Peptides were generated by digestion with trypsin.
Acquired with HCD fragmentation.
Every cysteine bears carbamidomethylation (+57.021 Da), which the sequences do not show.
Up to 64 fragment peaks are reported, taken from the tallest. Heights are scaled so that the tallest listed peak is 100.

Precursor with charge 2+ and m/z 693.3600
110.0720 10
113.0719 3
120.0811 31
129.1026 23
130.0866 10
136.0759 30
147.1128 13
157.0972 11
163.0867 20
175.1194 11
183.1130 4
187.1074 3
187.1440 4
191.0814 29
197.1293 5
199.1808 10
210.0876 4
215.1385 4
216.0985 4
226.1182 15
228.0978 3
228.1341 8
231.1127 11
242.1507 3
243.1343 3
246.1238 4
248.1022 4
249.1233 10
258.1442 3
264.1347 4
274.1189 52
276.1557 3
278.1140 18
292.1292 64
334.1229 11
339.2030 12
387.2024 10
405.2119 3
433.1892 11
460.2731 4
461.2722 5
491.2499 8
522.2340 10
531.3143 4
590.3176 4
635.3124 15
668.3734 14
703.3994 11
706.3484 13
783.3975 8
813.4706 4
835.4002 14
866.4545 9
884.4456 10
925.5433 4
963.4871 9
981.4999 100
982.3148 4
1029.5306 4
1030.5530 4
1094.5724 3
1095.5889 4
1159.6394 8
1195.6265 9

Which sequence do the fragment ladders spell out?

Precursor (2+) at m/z 693.3600: neutral mass 1384.705 Da.

Start at 19.018 (water plus a proton) and follow the y series from the C-terminus:
y1 147.1128: +128.0950 = K
y2 276.1557: +129.0429 = E
y4 460.2731: +184.1174 = a mass that would fit A + L/I
y5 531.3143: +71.0412 = A
y6 668.3734: +137.0591 = H
y7 783.3975: +115.0241 = D
y8 884.4456: +101.0481 = T
y9 981.4999: +97.0543 = P
y10 1094.5724: +113.0725 = L/I
y11 1195.6265: +101.0541 = T
Spacing between the final y ion and MH+: 190.09 = F with the terminal +43.01

Here is the b series, read from the N-terminus and starting from a proton (1.007):
b1 191.0814: +190.0741 = F with the terminal +43.01
b2 292.1292: +101.0478 = T
b3 405.2119: +113.0827 = L/I

These singly charged ions give only part of the sequence: (+43.01)-FTLPTDHA(184.1174 Da)EK. L is written for L/I.

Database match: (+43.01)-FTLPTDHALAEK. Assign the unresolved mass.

184.1174 = LA (calculated 184.121)
Calculated mass 1384.699 Da; observed 1384.705 Da.

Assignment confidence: confident, 99%
Marked peaks: [(110.07, "H immonium"), (120.08, "F immonium"), (129.10, "y1-H2O"), (130.09, "y1-NH3"), (147.11, "y1"), (163.09, "a1"), (187.14, "int. TL-CO"), (191.08, "b1"), (197.13, "int. TL-H2O"), (215.14, "int. TL"), (258.14, "y2-H2O"), (264.13, "a2"), (274.12, "b2-H2O"), (276.16, "y2"), (292.13, "b2"), (387.20, "b3-H2O"), (405.21, "b3"), (460.27, "y4"), (491.25, "y9++"), (522.23, "int. PTDHA"), (531.31, "y5"), (635.31, "int. PTDHAL"), (668.37, "y6"), (783.40, "y7"), (884.45, "y8"), (963.49, "y9-H2O"), (981.50, "y9"), (1094.57, "y10"), (1195.63, "y11")]